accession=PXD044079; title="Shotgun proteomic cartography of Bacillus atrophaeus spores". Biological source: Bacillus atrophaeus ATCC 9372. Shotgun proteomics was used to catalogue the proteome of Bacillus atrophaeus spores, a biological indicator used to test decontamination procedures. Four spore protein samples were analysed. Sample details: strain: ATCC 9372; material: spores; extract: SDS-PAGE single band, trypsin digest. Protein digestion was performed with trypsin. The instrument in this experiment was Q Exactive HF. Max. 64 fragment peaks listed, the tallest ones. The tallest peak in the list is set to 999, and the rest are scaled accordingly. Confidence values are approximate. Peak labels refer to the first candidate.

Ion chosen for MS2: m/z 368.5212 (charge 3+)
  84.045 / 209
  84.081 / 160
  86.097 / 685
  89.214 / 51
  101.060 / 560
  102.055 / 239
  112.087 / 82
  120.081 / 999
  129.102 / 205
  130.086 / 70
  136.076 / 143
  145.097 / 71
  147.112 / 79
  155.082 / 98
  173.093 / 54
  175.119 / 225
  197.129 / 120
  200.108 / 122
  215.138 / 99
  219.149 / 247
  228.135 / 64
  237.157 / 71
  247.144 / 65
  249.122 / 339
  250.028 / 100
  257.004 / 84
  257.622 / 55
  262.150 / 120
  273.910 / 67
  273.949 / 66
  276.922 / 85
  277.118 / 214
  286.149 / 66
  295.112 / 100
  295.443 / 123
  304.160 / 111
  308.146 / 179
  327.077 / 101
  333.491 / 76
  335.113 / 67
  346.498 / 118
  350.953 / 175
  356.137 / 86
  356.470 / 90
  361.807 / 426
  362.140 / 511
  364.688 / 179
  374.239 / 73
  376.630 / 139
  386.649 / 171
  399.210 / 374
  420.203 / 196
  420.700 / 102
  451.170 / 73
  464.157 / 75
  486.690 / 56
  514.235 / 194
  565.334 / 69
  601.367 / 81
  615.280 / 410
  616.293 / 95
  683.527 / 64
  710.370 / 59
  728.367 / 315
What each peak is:
120.081  F immonium
86.097  L/I immonium
615.280  y(5)
399.210  y(3)
249.122  int(FE-CO)
728.367  y(6)
219.149  a(2)
102.055  E immonium
175.119  y(1)
277.118  int(FE)
84.045  E-H2O immonium
420.203  y(7)-H2O++
514.235  y(4)
308.146  y(5)++
364.688  y(6)++
200.108  y(3)++
197.129  int(LT-H2O)
262.150  y(2)
420.700  y(7)-NH3++
215.138  int(LT)
112.087  R-NH3 immonium
247.144  b(2)
257.622  y(4)++
Call: VFELTDHSR [0.99]
Error: +0.9 ppm
Share of listed intensity explained: 53%
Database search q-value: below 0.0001
Protein match: Ribosomal-protein-serine N-acetyltransferase (BATR1942_00425, A0ABM5LT43)
Position in protein: 23-31
Organism: Bacillus atrophaeus
Neutral mass: 1102.542 Da
Stretches of unproven order: V1-F2